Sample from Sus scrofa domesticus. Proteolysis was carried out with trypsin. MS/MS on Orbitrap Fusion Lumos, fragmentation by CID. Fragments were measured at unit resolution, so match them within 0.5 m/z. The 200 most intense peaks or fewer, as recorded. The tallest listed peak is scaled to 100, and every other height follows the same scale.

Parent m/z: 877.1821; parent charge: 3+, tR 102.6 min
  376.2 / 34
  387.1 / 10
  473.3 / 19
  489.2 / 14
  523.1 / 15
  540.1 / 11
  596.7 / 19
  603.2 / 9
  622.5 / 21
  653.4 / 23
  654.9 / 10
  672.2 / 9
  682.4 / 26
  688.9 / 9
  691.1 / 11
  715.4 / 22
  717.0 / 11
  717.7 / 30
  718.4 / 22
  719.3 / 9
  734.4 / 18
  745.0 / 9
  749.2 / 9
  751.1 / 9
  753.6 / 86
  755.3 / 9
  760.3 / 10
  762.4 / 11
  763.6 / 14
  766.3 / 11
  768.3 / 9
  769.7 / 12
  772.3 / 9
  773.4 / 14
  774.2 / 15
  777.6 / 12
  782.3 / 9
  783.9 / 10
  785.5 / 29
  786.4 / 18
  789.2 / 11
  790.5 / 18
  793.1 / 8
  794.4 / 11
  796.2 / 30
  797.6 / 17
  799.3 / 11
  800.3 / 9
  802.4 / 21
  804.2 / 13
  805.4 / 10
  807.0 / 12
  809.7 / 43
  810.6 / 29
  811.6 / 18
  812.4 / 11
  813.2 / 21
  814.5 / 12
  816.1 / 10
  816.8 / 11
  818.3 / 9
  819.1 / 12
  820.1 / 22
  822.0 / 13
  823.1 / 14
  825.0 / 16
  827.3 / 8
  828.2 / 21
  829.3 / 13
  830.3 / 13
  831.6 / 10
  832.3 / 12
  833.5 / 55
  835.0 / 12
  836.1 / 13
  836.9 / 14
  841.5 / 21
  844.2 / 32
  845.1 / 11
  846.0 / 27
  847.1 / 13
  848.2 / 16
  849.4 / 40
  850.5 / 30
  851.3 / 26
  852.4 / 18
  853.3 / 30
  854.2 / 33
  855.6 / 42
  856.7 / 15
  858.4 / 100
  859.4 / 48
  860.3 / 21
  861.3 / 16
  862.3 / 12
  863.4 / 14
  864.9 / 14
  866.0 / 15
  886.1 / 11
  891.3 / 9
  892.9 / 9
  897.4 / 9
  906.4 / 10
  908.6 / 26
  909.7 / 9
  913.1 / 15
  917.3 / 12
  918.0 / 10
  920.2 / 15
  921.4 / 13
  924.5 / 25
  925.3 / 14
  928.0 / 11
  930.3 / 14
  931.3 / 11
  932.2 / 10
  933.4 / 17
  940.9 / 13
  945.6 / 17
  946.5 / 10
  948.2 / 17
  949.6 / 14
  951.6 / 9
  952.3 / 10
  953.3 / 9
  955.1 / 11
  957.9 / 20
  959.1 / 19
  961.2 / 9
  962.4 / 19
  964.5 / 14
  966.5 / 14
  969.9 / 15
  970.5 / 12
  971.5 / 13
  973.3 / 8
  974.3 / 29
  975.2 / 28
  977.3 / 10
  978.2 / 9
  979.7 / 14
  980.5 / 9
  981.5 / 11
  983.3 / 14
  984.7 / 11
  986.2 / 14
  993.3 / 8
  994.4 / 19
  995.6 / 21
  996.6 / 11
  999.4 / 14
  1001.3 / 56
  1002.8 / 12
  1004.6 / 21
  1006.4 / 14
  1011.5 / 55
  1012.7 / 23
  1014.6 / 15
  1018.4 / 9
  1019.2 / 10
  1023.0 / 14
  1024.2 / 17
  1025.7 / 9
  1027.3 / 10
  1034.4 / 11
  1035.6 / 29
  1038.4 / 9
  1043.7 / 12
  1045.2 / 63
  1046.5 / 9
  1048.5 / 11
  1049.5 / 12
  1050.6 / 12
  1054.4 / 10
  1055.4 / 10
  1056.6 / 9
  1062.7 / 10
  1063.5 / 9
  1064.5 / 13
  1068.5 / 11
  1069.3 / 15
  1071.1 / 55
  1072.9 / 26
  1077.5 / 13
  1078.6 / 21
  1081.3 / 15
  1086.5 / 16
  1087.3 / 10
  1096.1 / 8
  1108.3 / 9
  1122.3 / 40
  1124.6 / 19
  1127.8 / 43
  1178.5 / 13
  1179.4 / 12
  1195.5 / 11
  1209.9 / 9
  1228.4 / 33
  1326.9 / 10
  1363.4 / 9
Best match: [TMT6plex]-K[TMT6plex]FESEILEAISQNPVVIVR
ID confidence: very high, 99%
Mods: a TMT 6/10/11-plex tag on the N-terminus and a TMT 6/10/11-plex tag on K1
Bonds covered: 6 of 18
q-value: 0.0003
Observed mass: 2628.524 Da
Peak labels: y3 387.1, y6 682.4, b9^2 753.6, b10^2 809.7, b11^2 853.3, y8 924.5, y8 isotope 925.3, y9 1011.5, y9 isotope 1012.7, b16^2 1122.3, y10 1124.6, b18^2 1228.4